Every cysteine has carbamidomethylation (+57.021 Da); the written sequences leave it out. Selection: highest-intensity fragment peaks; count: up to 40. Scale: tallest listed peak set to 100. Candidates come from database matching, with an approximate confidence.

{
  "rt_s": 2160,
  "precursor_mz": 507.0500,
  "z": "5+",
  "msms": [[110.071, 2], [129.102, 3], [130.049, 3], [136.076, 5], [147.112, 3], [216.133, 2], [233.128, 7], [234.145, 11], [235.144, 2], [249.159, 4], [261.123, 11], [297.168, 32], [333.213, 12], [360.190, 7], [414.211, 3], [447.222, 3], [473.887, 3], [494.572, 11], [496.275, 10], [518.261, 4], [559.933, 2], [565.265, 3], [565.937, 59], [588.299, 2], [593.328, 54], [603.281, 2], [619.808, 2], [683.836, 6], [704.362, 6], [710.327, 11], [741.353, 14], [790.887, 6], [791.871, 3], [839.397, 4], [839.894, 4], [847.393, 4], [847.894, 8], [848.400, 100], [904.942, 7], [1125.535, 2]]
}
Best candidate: LYHAHTHQHLQDVDIEPYVSK with an M+1 precursor
Estimated probability: 90%
Could also be: none
Monoisotopic mass: 2529.2401 Da | Protein: C-Jun-amino-terminal kinase-interacting protein 3 (MAPK8IP3, Q9UPT6) | Location: 1113-1133 | Taxon: Homo sapiens | Stretches of unproven order: L1-H3, A4-H9
Matched peaks:
848.400	b14^2+
565.937	b14^3+
593.328	y5
297.168	y5^2+
741.353	b12^2+
333.213	y3
234.145	y2
494.572	b12^3+
261.123	internal PY
496.275	y4
904.942	b15^2+
360.190	internal PYV
233.128	internal PY-CO
704.362	y6-H2O
683.836	b11^2+
790.887	b13^2+
136.076	immonium Y
839.894	b14-NH3^2+
249.159	a2
839.397	b14-H2O^2+
447.222	internal PYVS
147.112	y1
414.211	b3
129.102	y1-H2O
619.808	b10^2+
216.133	y2-H2O
1125.535	b9
110.071	immonium H

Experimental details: The material is from Homo sapiens. Digestion was done with trypsin. The fragments were produced by HCD.